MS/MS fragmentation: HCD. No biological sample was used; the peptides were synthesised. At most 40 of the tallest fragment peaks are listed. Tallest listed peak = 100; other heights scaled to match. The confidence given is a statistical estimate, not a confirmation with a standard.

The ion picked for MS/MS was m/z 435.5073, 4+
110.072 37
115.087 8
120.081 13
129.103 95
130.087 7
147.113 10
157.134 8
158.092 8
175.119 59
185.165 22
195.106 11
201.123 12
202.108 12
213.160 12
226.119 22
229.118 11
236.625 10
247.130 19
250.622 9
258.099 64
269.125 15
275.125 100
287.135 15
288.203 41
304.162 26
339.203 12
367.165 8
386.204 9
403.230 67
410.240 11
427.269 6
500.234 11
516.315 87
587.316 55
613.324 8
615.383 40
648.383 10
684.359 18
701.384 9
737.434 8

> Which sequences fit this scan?
HHPQLAKQALVLVER (prob. 0.99)

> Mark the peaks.
m/z 110.072: imm(H)
m/z 158.092: y1-NH3+
m/z 175.119: y1+
m/z 185.165: int. LV-CO
m/z 201.123: int. VE-CO
m/z 213.160: int. LV
m/z 226.119: int. PQ
m/z 229.118: int. VE
m/z 247.130: a2+
m/z 250.622: b4++
m/z 275.125: b2+
m/z 287.135: y2-NH3+
m/z 304.162: y2+
m/z 339.203: int. PQL
m/z 386.204: y3-NH3+
m/z 403.230: y3+
m/z 410.240: int. PQLA
m/z 500.234: b4+
m/z 516.315: y4+
m/z 613.324: b5+
m/z 615.383: y5+
m/z 684.359: b6+

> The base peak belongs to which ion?
The peak at m/z 275.125 comes from b2+, that is, the first 2 residues (HH), charge 1+.